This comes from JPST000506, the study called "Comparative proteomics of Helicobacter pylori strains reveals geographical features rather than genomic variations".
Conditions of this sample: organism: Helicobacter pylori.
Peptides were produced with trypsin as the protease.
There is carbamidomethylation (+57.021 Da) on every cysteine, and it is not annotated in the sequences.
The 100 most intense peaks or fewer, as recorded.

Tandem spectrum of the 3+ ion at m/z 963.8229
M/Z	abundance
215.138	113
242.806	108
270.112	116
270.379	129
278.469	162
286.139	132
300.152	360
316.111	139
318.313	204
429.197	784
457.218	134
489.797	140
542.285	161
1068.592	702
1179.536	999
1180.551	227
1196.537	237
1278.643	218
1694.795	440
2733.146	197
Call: LGEEIALALDVASSELVDENFNYHLK
Confidence in the match: tentative
Not ruled out: -
Peak assignments: int DVA (286.139), b3 (300.152), int GEE (316.111), b4 (429.197), b5 (542.285), y9 (1179.536), y14 (1694.795)